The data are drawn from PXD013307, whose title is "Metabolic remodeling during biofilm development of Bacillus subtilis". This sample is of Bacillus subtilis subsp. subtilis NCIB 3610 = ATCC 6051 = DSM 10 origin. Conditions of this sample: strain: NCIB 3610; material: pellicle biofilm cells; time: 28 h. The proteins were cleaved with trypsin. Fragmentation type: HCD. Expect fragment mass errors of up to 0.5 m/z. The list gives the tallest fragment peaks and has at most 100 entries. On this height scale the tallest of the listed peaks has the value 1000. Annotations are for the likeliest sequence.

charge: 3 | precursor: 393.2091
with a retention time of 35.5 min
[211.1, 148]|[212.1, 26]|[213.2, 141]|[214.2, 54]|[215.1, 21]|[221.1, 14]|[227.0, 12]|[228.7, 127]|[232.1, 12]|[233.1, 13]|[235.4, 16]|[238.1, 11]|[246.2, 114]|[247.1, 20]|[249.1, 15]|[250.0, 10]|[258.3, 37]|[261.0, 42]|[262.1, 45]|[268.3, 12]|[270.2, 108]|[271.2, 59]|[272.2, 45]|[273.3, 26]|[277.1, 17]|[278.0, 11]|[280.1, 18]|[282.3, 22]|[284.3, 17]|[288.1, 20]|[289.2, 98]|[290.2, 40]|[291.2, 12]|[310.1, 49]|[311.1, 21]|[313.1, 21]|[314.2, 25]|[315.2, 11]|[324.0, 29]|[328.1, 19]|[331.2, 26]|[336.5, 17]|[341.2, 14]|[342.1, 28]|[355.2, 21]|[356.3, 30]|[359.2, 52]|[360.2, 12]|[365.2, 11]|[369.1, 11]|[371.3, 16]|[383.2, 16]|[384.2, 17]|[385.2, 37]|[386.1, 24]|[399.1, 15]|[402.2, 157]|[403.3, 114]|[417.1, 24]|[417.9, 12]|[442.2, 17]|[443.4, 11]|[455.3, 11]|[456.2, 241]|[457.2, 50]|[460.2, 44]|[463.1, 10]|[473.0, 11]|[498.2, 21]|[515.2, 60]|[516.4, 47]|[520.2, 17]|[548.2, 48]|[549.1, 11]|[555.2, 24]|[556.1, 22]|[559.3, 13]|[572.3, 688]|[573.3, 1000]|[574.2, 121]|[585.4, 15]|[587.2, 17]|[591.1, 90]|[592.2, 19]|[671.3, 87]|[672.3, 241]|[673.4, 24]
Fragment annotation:
246.2,y2
359.2,y3
456.2,y4
228.7,y4++
331.2,b3
460.2,b4
591.1,b5
313.1,b3-H2O
573.3,b5-H2O
360.2,y3 isotope
457.2,y4 isotope
574.2,b5-H2O isotope
592.2,b5 isotope
Best hit: AKMEMMPLVK (99%)
Chemical formula: C51H92N12O13S3; Theoretical neutral mass: 1176.6069 Da; Precursor mass error: -1.2 ppm; Matched intensity: 37%; Cleavages seen: 6 of 9; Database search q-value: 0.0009; Protein's organism: Bacillus subtilis; Stretches of unproven order: A1-M3, V9-K10